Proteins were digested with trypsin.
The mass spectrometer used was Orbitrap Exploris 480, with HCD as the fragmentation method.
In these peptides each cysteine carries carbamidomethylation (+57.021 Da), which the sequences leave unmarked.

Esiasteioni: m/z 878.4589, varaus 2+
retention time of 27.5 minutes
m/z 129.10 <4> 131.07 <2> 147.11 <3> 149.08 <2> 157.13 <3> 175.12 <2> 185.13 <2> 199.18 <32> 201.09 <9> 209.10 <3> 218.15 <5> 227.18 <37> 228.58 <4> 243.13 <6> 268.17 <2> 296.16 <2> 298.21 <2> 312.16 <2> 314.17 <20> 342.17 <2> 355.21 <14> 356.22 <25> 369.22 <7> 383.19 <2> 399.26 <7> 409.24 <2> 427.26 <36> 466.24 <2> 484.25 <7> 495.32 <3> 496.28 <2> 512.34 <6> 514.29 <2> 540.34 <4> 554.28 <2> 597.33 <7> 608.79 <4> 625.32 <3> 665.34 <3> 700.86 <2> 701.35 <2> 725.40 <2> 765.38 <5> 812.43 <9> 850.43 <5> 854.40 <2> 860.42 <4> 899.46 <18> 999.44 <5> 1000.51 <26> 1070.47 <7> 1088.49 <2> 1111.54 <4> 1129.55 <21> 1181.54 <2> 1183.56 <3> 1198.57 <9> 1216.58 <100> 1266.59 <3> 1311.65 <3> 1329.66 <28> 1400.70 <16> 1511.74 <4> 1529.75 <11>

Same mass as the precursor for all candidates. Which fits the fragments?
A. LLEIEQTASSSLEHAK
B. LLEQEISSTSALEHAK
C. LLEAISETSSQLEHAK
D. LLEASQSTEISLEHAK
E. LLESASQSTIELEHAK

C
Count of matched b and y ions: 11 for A, 11 for B, 22 for C, 15 for D and 12 for E.

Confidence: 0.99
Peak assignments: 147.11 -> y1; 218.15 -> y2; 355.21 -> y3; 484.25 -> y4; 597.33 -> y5; 725.40 -> y6; 812.43 -> y7; 899.46 -> y8; 1000.51 -> y9; 1129.55 -> y10; 1216.58 -> y11; 608.79 -> y11++; 1329.66 -> y12; 665.34 -> y12++; 1400.70 -> y13; 700.86 -> y13++; 1529.75 -> y14; 765.38 -> y14++; 227.18 -> b2; 356.22 -> b3; 427.26 -> b4; 540.34 -> b5; 129.10 -> y1-H2O; 466.24 -> y4-H2O; 1111.54 -> y10-H2O; 1198.57 -> y11-H2O; 1311.65 -> y12-H2O; 1511.74 -> y14-H2O; 409.24 -> b4-H2O; 199.18 -> a2; 399.26 -> a4; 512.34 -> a5; 157.13 -> internal AI-CO; 185.13 -> internal AI; 201.09 -> internal EA; 209.10 -> internal HA; 243.13 -> internal LE; 296.16 -> internal LEA-H2O; 314.17 -> internal LEA; 701.35 -> y13++ isotope